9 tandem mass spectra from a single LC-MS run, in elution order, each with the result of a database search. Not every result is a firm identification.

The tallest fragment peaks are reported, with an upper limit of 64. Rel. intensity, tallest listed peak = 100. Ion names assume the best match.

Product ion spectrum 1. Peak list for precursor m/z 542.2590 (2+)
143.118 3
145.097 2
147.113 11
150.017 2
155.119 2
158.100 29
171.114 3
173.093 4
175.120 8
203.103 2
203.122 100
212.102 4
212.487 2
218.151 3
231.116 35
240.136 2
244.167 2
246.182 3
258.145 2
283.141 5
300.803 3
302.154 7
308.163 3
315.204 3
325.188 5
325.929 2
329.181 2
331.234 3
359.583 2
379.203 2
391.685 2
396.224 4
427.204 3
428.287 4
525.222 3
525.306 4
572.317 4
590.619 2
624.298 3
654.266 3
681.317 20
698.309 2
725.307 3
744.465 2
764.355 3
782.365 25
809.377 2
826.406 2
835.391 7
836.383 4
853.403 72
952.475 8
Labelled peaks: 147.113: y(1) +K, 244.167: y(2) +P, 725.307: y(6), 853.403: y(7) +K, 427.204: y(7)(2+), 952.475: y(8) +V, 231.116: b(2) +MV, 835.391: y(7)-18, 836.383: y(7)-17, 203.122: a(2)
Candidate: MVKNSEEPK with a sodium ion in place of a proton (+21.982 Da); the site is not settled
Posterior probability: 0.90
Organism: Rattus norvegicus

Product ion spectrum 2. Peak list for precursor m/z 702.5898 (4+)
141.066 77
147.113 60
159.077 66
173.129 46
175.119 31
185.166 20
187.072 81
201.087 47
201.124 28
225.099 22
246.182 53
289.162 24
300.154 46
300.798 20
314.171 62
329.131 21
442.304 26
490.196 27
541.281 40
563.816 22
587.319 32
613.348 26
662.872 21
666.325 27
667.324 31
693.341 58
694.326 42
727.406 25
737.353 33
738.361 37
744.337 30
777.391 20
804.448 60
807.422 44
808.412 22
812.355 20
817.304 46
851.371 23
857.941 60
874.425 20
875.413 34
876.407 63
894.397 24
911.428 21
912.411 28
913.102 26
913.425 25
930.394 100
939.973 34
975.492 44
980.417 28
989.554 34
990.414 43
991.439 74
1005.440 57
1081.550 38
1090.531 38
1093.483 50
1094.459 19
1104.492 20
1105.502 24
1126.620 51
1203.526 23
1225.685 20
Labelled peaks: 147.113: y(1) +K, 246.182: y(2) +V, 173.129: y(3)(2+) +V, 442.304: y(4) +P, 804.448: y(8), 989.554: y(9) +K[+57.0215], 1126.620: y(10) +H, 563.816: y(10)(2+), 1225.685: y(11) +V, 613.348: y(11)(2+), 662.872: y(12)(2+) +V, 727.406: y(13)(2+) +E, 807.422: y(14)(2+) +C[+57.0215], 857.941: y(15)(2+) +T, 874.425: y(22)(3+), 187.072: b(2) +AD, 817.304: b(7), 930.394: b(8) +L, 159.077: a(2), 490.196: TC[+57.0215]EV internal
Candidate: ADYESHNLYTC[+57.0215]EVVHK[+57.0215]TSSSPVVK
Posterior probability: 0.70
Not ruled out: ADYESHNLYTC[+57.0215]EVVH[+57.0215]KTSSSPVVK [0.15]
The doubt is over which residue is modified.

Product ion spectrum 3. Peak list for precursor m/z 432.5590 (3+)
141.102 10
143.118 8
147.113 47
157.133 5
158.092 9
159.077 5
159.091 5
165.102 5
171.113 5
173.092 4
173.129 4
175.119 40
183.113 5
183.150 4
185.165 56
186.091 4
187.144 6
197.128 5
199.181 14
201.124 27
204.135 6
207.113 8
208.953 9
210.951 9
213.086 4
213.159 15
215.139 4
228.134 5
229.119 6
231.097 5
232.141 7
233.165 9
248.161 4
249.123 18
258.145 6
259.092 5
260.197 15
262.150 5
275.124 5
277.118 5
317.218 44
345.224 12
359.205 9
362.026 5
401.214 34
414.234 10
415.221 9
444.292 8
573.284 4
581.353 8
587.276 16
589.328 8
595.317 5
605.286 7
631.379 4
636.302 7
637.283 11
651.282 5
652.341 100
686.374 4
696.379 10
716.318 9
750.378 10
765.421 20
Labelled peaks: 175.119: y(1) +R, 232.141: y(2) +G, 345.224: y(3) +I, 444.292: y(4) +V, 581.353: y(5) +H, 696.379: y(6) +D, 229.119: b(2) +VQ[+0.9840], 158.092: y(1)-17, 201.124: a(2)
Candidate: VQ[+0.9840]EEIDHVIGR
Posterior probability: 0.90
Elemental formula: C55H90N16O20 | Calculated monoisotopic mass: 1294.6517 Da | Precursor mass error: +2.7 ppm

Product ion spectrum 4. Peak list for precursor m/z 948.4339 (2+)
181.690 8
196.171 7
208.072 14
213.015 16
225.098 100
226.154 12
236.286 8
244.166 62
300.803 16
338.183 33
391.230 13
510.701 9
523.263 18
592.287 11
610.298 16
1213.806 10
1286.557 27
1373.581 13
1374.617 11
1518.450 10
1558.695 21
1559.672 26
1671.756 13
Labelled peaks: 244.166: y(2) +PK, 391.230: y(3) +F, 1286.557: y(11), 1373.581: y(12) +S, 1558.695: y(14) +GQ, 1671.756: y(15) +L, 225.098: b(2) +SH, 338.183: b(3) +L, 523.263: b(5) +GQ, 610.298: b(6) +S, 226.154: y(2)-18, 592.287: b(6)-18
Candidate: SHLGQSPEAC[+57.0215]SSYTFPK
Posterior probability: 0.90
Elemental formula: C82H122N22O28S | Calculated monoisotopic mass: 1894.8520 Da | Precursor mass error: +0.7 ppm | Organism: Rattus norvegicus | Termini: one end was not made by the enzyme

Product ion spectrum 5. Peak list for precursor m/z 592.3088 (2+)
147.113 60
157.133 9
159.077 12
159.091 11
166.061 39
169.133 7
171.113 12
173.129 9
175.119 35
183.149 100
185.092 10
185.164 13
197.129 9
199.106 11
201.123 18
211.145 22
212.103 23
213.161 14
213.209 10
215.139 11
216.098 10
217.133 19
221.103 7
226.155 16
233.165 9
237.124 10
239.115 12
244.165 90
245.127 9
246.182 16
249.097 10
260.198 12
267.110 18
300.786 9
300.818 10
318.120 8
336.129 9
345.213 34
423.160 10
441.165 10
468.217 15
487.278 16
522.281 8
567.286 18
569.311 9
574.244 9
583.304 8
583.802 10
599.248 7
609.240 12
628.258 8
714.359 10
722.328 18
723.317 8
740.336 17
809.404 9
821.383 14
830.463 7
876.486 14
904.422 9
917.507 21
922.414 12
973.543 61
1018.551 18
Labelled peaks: 147.113: y(1) +K, 244.165: y(2) +P, 345.213: y(3) +T, 917.507: y(8), 1018.551: y(9) +T, 166.061: b(1) +[+27.9949]-H, 267.110: b(2) +T, 740.336: b(6), 226.155: y(2)-18, 249.097: b(2)-18, 336.129: b(3)-18, 423.160: b(4)-18, 609.240: b(5)-18, 722.328: b(6)-18, 239.115: a(2), 583.304: parent-18(2+), 159.091: imm. W, 583.802: parent-18(2+)+i
Candidate: [+27.9949]-HTSSWLVTPK
Posterior probability: 0.90
Elemental formula: C54H82N14O16 | Calculated monoisotopic mass: 1182.6033 Da | Precursor mass error: -0.2 ppm

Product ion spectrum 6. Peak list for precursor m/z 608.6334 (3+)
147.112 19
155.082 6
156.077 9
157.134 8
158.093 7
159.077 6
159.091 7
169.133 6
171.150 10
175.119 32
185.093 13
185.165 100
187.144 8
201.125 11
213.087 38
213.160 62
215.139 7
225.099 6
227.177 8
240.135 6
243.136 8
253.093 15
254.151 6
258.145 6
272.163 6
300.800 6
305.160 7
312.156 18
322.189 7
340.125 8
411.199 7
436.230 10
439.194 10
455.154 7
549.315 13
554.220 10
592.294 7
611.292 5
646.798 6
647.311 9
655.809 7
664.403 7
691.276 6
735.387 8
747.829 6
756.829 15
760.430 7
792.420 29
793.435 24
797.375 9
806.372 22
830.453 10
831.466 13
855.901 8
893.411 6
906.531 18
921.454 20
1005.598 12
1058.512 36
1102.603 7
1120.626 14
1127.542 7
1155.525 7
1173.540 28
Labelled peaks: 175.119: y(1) +R, 322.189: y(2) +F, 436.230: y(3) +N, 549.315: y(4) +L, 735.387: y(5) +W, 792.420: y(6) +G, 921.454: y(7) +E, 1058.512: y(8) +H, 1173.540: y(9) +N[+0.9840], 655.809: y(10)(2+) +H, 756.829: y(12)(2+) +SD, 806.372: y(13)(2+) +V, 855.901: y(14)(2+) +V, 213.160: b(2) +IV, 158.093: y(1)-17, 305.160: y(2)-17, 1155.525: y(9)-18, 646.798: y(10)-18(2+), 747.829: y(12)-18(2+), 797.375: y(13)-18(2+), 185.165: a(2), 225.099: DH-28 internal, 253.093: DH internal, 340.125: SDH internal, 439.194: VSDH internal, 455.154: SDHN[+0.9840] internal, 159.091: imm. W
Candidate: IVVSDHN[+0.9840]HEGWLNFR
Posterior probability: 0.98
Elemental formula: C82H118N24O24 | Calculated monoisotopic mass: 1822.8751 Da | Precursor mass error: +1.8 ppm

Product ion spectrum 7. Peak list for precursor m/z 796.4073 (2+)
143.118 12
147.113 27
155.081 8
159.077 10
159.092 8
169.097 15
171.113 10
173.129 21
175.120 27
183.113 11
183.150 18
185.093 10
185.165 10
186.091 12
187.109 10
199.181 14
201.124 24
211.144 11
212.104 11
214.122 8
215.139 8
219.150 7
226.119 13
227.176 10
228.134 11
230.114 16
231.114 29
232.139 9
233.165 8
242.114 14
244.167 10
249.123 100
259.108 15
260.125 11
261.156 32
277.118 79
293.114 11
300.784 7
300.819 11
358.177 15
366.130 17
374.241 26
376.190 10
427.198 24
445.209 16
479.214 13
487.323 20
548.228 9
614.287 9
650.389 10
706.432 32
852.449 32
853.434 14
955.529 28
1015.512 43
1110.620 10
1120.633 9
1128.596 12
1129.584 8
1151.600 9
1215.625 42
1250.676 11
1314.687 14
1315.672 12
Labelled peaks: 147.113: y(1) +K, 261.156: y(2) +N, 374.241: y(3) +L, 487.323: y(4) +I, 650.389: y(5) +Y, 852.449: y(7) +SD, 1015.512: y(8) +Y, 1128.596: y(9) +L, 1215.625: y(10) +S, 1314.687: y(11) +V, 277.118: b(2) +EF, 376.190: b(3) +V, 259.108: b(2)-18, 358.177: b(3)-18, 445.209: b(4)-18, 249.123: a(2), 169.097: VS-18 internal, 173.129: SL-28 internal, 183.113: SL-18 internal, 187.109: VS internal, 199.181: IL-28 internal, 201.124: SL internal, 227.176: IL internal, 228.134: LN internal, 366.130: YSD internal, 479.214: LYSD internal
Candidate: EFVSLYSDYILNK via the M+1 peak
Posterior probability: 0.99
Elemental formula: C75H111N15O23 | Calculated monoisotopic mass: 1589.7977 Da

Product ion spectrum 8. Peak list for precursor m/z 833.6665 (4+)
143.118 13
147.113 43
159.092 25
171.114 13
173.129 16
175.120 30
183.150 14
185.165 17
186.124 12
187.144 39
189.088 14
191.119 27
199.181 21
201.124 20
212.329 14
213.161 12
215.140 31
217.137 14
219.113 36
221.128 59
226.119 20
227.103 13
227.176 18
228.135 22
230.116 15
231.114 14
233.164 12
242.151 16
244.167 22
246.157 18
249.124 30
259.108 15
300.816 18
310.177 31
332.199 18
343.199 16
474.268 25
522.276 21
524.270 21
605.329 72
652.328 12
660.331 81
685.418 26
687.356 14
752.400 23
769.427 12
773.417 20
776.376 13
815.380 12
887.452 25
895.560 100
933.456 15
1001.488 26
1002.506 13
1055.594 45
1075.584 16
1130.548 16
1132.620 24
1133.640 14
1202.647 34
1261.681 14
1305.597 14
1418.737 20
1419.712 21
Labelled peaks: 175.120: y(1) +R, 246.157: y(2) +A, 474.268: y(4) +VE, 660.331: y(6) +GE, 773.417: y(7) +L, 887.452: y(8) +N, 1130.548: y(10) +EN, 215.140: b(2) +TL, 343.199: b(3) +Q, 187.144: a(2)
Candidate: TLQTLEIDLDSM[+15.9949]KNQNINLENNLGEVEAR via the M+1 peak
Posterior probability: 0.40
Not ruled out: TLQTLEIDLDSM[+15.9949]KNQN[+0.9840]INLENNLGEVEAR [0.15]; TLQTLEIDLDSM[+15.9949]KN[+0.9840]QNINLENNLGEVEAR [0.15]; TLQTLEIDLDSM[+15.9949]KNQNIN[+0.9840]LENNLGEVEAR [0.10]
Either deamidation, or the instrument picked a heavier isotope.
Organism: Rattus norvegicus

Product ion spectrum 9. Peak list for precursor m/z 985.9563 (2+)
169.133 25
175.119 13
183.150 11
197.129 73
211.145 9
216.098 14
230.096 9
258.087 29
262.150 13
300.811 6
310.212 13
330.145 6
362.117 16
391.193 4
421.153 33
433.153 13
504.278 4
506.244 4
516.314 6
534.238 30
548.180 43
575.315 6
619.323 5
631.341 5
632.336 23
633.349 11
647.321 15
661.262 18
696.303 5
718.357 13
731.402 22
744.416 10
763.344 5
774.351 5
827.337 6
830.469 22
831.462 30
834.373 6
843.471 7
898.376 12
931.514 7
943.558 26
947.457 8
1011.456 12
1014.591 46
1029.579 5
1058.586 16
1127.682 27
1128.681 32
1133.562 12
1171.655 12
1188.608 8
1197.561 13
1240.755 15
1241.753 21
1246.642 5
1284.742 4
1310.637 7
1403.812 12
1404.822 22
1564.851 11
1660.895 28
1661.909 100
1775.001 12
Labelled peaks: 175.119: y(1) +R, 696.303: y(6), 827.337: y(7) +M, 898.376: y(8) +A, 1011.456: y(9) +L, 1197.561: y(11) +SV, 1310.637: y(12) +I, 362.117: b(3) +C[+39.9949]FA, 433.153: b(4) +A, 548.180: b(5) +D, 661.262: b(6) +I, 774.351: b(7) +I, 763.344: y(7)-64, 834.373: y(8)-64, 947.457: y(9)-64, 1133.562: y(11)-64, 1246.642: y(12)-64
Candidate: C[+39.9949]FAADIISVLAMTM[+15.9949]SGER
Posterior probability: 0.65

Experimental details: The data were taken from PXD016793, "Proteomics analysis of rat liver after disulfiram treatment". Organism: Rattus norvegicus. Liver homogenized in sodium deoxycholate buffer, reduced/alkylated (TCEP, chloroacetamide), trypsin digested, SDB-RPS StageTip cleanup; nanoLC C18 120 min gradient, Q Exactive HF-X DDA top20 HCD positive mode; MaxQuant LFQ. Sample conditions: strain: Sprague-Dawley; material: liver; treatment: disulfiram; dose: 100 mg/kg body weight; medium: standard diet; time: 12 weeks. The proteins were cleaved with trypsin. Tandem mass spectra were obtained by HCD.